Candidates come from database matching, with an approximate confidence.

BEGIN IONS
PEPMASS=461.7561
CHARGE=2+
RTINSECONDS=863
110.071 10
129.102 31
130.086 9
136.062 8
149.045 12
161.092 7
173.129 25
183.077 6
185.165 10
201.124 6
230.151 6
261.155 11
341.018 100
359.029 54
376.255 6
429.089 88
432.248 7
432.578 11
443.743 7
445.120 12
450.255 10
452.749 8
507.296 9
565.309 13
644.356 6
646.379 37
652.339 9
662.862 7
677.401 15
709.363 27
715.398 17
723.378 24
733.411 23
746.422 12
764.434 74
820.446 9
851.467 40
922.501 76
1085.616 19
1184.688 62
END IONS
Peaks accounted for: 376.255 is y_3 +TKK | 507.296 is y_4 +M | 677.401 is y_6 +GL | 764.434 is y_7 +S | 851.467 is y_8 +S | 129.102 is y_1-H2O | 130.086 is y_1-NH3 | 746.422 is y_7-H2O | 452.749 is parent-H2O²⁺ | 922.501 is parent
Candidate: ASSGLMTKK
Probability: 99%
Chemical formula: C38H71N11O13S; Source protein: Vascular endothelial growth factor receptor 2 (KDR, P35968); Protein positions: 309-317; Protein's organism: Homo sapiens; Neutral mass: 921.498 Da

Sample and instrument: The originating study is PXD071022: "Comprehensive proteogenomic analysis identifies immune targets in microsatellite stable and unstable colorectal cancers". Sample: Homo sapiens. Sample conditions: material: primary tumor tissue (colon); clinical group: colorectal adenocarcinoma; extract: HLA class I peptides (W6/32 immunoprecipitation). The spectra come from peptides that were not subjected to protease digestion. Note that the instrument was Orbitrap Ascend.